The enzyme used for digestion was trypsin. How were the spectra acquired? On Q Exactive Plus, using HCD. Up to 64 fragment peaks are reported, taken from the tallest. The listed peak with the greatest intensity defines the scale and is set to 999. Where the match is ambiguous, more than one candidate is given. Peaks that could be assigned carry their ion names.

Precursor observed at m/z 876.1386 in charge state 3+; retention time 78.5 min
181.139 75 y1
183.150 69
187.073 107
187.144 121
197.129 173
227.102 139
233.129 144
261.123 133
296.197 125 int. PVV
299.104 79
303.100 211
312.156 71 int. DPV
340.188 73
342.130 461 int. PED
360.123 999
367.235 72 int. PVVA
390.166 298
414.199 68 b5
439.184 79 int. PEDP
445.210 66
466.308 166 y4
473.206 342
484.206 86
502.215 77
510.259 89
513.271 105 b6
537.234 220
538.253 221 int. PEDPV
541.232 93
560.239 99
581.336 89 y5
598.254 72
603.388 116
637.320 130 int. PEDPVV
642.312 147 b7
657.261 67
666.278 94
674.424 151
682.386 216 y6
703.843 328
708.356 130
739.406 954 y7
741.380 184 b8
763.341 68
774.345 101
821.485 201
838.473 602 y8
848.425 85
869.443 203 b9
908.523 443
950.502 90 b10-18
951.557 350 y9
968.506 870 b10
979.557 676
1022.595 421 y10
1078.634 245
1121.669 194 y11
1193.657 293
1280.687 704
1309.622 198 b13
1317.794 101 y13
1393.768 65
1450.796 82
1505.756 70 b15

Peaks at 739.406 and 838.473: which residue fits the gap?
For a gap of 99.067, the match is valine (V), with residue mass 99.068.

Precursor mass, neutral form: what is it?
In daltons, 2625.394, from (m/z − 1.00728) × 3.

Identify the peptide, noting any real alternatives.
SPTGAVEVQVPEDPVVALVGTDATLR(+6.02) - confident